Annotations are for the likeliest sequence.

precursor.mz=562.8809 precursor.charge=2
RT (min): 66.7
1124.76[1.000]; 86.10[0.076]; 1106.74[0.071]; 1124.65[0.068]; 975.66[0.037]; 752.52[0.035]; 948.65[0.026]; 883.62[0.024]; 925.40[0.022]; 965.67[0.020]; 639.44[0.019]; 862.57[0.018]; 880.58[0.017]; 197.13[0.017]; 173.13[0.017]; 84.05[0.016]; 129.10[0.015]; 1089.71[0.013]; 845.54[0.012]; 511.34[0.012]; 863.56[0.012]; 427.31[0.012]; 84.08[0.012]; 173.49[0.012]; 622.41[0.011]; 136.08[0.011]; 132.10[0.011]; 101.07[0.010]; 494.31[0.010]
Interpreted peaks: y1 +L 132.10; y7 883.62; b4 511.34; b5 +K 639.44; b6 +I 752.52; b7 +Q 880.58; b4-17 494.31; b5-17 622.41; b7-18 862.57; b7-17 863.56; b8-18 975.66; a1 101.07; prec 1124.76; imm(Q-17) 84.05; imm(K-17) 84.08; imm(L/I) 86.10
Shortlist:
* QLLRKIQLL, high
Precursor mass error: +2.8 ppm; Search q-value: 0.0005; Source protein: 26S proteasome non-ATPase regulatory subunit 13 (PSMD13, Q9UNM6); Protein positions: 267-275; Species: Homo sapiens; Order taken from the database: Q1-L2, L3-R4

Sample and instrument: Species: Homo sapiens. Conditions of this sample: run type: fraction series; strain: SK-N-MC expressing HLA-A*02:01; material: cells; health: Ewing sarcoma; treatment: untreated; extract: HLA class I peptides (bb7.2 immunoprecipitation); fraction: 8. The peptides were measured without protease digestion. MS instrument: Orbitrap Fusion.